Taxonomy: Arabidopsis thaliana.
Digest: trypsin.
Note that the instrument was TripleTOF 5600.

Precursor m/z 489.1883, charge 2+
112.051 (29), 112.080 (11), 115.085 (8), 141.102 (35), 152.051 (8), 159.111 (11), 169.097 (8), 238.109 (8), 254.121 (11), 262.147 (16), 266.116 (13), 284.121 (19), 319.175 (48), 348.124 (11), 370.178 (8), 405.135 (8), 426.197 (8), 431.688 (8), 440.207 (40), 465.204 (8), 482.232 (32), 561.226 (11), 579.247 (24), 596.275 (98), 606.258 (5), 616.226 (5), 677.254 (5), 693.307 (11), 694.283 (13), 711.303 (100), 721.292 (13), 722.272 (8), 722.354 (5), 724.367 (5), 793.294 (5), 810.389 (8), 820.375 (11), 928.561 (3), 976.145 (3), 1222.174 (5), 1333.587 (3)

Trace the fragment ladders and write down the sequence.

Given a precursor m/z of 489.1883 and a charge of 2+, the neutral mass equals 976.362 Da.

The y ladder begins at 19.018 (water plus a proton) and is read from the C-terminus:
y2 262.147: +243.129 = a gap that could be D + K, or R + S
y3 319.175: +57.028 = G
y4 482.232: +163.057 = Y
y5 596.275: +114.043 = N
y6 711.303: +115.028 = D
y7 810.389: +99.086 = V
From the last y ion to the intact peptide (MH+): 166.98 = S(+79.97)

Partial sequence: S(ph)VDNYG[243.129].

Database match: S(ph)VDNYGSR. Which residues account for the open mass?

243.129: SR, 243.133 by calculation
The whole peptide comes to 976.365 Da, against 976.362 measured.

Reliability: secure, 99%
Peak labels:
mz,ion
711.303,y6
596.275,y5
319.175,y3
440.207,p-H3PO4^2
482.232,y4
579.247,y5-NH3
284.121,b3-H3PO4
262.147,y2
694.283,y6-NH3
561.226,b5-H3PO4
693.307,y6-H2O
169.097,b2-H3PO4
465.204,y4-NH3
810.389,y7